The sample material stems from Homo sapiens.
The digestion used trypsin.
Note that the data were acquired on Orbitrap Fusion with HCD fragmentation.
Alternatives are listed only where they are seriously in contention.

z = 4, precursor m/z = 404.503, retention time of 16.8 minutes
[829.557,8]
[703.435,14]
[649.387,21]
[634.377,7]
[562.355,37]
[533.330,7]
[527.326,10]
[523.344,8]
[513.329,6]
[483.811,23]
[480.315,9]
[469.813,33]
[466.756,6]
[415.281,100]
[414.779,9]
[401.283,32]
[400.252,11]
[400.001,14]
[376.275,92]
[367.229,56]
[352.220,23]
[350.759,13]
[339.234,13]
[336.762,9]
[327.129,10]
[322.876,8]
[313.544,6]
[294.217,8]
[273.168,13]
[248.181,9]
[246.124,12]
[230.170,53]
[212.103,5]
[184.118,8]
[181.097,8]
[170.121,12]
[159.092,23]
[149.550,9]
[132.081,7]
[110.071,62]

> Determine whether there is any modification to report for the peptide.
Yes. Present: a TMT 6/10/11-plex tag on the N-terminus, a TMT 6/10/11-plex tag on K1 and a TMT 6/10/11-plex tag on K7.

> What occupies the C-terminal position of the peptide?
K, that is, lysine.

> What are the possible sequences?
(tmt)-K(tmt)LEHSWK(tmt) [0.99]

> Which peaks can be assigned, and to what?
415.281 b3++, 376.275 y1+, 110.071 immonium H, 230.170 tag ion, 562.355 y2+, 159.092 immonium W, 483.811 b4++, 649.387 y3+, 400.001 parent-H2O++++, 350.759 b2++, 273.168 y2-NH3++, 400.252 parent-NH3++++, 527.326 b5++, 829.557 b3+, 294.217 b1++, 322.876 b4+++

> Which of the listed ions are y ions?
y1, y2 and y3.

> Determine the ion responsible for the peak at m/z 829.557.
m/z: 829.557 | Ion: b3+ | Description: the first 3 residues (KLE), charge 1+

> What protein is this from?
Phosphatidylinositol 4-phosphate 5-kinase type-1 alpha (PIP5K1A, Q99755), residues 414 to 420; number of other genes with the same peptide: 2.